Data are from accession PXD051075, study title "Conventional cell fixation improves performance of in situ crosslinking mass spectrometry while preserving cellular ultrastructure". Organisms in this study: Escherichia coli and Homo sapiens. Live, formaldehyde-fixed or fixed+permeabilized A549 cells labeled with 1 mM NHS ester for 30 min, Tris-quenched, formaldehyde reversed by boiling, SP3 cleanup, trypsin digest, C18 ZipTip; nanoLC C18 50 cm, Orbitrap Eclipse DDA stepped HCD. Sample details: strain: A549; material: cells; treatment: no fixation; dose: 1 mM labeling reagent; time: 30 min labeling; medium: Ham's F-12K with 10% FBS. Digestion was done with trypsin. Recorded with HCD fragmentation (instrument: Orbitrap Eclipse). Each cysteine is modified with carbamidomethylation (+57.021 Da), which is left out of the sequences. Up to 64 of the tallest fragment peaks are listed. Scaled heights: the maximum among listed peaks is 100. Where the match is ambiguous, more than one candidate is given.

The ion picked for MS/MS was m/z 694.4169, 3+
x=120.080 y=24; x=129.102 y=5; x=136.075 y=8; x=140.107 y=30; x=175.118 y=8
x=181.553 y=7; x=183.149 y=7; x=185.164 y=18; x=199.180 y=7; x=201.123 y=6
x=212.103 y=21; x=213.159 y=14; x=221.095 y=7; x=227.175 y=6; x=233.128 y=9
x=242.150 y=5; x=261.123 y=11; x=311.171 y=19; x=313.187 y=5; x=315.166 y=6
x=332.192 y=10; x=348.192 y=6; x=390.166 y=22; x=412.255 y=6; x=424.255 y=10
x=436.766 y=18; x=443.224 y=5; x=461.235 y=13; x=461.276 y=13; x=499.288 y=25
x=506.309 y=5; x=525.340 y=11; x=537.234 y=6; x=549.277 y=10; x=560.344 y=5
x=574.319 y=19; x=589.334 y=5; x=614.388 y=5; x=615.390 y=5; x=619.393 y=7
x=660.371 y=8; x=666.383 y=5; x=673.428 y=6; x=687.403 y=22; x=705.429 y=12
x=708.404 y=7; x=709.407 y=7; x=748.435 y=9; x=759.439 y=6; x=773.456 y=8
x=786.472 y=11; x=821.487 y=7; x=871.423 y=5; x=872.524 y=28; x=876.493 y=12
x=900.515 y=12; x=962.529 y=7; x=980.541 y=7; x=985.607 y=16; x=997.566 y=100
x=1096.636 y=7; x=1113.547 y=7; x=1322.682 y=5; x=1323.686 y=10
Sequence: LVAQLYK[Propionyl]IVPNVLLEQGK (probable, 90%)
Elemental formula: C98H165N23O26
Precursor error: -0.4 ppm
Cleavages seen: 12 of 17
Measured neutral mass: 2080.229 Da
Fragment assignments: y3 332.192, y4 461.235, y5 574.319, y6 687.403, y7 786.472, y8 900.515, y9 997.566, y9++ 499.288, y10 1096.636, b2 213.159, b4 412.255, b5 525.340, b7 872.524, b7++ 436.766, b8 985.607, y1-H2O 129.102, y3-NH3 315.166, y4-H2O 443.224, y9-NH3 980.541, a2 185.164, internal LL-CO 199.180, internal PN 212.103, internal LL 227.175, internal QL 242.150, internal VPN 311.171, internal AQL 313.187, internal YK[Propionyl] 348.192, internal IVPN 424.255, internal LYK[Propionyl] 461.276, internal YK[Propionyl]IV 560.344, internal QLYK[Propionyl] 589.334, internal PNVLLE 666.383, Imm-Y 136.075